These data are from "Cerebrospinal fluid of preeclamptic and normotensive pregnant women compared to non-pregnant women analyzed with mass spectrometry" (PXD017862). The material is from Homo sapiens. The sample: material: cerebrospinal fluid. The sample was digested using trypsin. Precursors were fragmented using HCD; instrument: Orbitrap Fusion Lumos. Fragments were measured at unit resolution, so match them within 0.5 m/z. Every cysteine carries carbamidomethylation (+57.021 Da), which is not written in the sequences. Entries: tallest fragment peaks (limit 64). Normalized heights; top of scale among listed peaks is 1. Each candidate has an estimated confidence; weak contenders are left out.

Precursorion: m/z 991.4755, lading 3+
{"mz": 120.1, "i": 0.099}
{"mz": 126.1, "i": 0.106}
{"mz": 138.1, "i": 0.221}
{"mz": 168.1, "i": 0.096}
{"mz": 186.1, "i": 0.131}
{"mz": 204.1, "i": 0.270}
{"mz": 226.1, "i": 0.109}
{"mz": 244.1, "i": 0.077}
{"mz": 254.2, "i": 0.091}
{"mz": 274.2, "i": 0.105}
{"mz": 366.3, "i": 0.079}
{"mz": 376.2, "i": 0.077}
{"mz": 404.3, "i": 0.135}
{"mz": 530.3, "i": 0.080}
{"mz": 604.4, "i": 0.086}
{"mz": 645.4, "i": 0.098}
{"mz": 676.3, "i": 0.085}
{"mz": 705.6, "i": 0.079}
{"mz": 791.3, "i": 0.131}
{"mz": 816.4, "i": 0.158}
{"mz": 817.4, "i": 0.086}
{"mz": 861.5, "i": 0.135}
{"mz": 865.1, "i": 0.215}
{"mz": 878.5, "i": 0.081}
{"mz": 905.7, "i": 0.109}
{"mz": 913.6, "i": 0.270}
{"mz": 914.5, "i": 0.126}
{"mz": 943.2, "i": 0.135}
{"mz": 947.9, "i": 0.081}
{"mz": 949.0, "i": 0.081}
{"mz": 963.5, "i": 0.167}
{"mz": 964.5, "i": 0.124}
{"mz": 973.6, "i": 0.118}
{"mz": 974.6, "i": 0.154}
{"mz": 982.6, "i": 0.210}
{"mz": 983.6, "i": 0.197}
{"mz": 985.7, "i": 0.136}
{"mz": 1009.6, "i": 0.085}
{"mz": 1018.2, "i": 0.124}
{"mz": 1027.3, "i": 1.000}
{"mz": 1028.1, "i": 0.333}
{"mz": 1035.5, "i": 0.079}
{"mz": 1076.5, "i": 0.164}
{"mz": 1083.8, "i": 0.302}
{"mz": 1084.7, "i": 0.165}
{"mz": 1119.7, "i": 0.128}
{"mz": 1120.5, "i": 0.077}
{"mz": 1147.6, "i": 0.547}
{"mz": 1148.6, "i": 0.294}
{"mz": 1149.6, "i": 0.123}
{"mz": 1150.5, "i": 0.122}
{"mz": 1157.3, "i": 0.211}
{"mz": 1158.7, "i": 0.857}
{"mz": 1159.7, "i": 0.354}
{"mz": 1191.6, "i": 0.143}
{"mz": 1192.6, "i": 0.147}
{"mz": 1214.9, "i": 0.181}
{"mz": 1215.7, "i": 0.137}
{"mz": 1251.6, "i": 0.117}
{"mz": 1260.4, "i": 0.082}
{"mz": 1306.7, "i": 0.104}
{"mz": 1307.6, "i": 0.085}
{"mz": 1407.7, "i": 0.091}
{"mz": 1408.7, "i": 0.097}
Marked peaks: 404.3 = y3, 604.4 = y5, 861.5 = y7, 1191.6 = y10, 1306.7 = y11, 1407.7 = y12, 865.1 = y15^2, 943.2 = y17^2, 1027.3 = y19^2, 1083.8 = y20^2, 1157.3 = y21^2, 1214.9 = y22^2, 1018.2 = y19-H2O^2, 963.5 = a9, 973.6 = b9-H2O or y8-NH3, 985.7 = parent-H2O^3, 120.1 = Imm-F, 1307.6 = y11 13C, 1408.7 = y12 13C
Peptide: LSENTDFLAPGVSSFTDSNQ(deam)QESITKR (leaning, 65%); else LSENTDFLAPGVSSFTDSN(deam)QQESITKR (doubtful, 25%); else LSENTDFLAPGVSSFTDSNQQ(deam)ESITKR (doubtful, 5%)
Same sequence; the site is what is uncertain.
Protein's organism: Homo sapiens